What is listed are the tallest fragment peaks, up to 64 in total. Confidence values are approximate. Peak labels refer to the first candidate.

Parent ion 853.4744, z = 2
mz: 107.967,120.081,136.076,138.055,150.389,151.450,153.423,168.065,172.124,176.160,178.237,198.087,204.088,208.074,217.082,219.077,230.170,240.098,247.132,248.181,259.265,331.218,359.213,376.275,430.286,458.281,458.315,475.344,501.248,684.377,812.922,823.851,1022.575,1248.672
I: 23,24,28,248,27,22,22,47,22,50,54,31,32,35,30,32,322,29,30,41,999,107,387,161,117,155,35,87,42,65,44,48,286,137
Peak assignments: 376.28 (y1) | 475.34 (y2) | 1022.58 (y7) | 1248.67 (y9) | 359.21 (b1) | 458.28 (b2) | 684.38 (b4) | 458.32 (y2-NH3) | 331.22 (a1) | 430.29 (a2) | 136.08 (Imm-Y) | 230.17 (intact tag)
Possible sequences:
* [TMT6plex]-EVPEPGTYEVK[TMT6plex] [high]
Modifications: a TMT 6/10/11-plex tag on the N-terminus and a TMT 6/10/11-plex tag on K11; Elemental formula: C72[13C]8H126N14[15N]2O24; Calculated monoisotopic mass: 1704.9340 Da; Precursor error: +0.1 ppm; Bond coverage: 5 of 10; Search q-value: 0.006; Species: Bacillus subtilis; Measured neutral mass: 1704.934 Da; Residues the ladder does not order: P3-E4, P5-E9

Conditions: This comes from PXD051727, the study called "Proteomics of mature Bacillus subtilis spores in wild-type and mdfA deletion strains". Sample organism: Bacillus subtilis PY79. Conditions of this sample: strain: PY79; material: mature spores; extract: high pH reversed-phase peptide fraction; fraction: 2. The peptides result from digestion with trypsin. Data were collected on Orbitrap Fusion.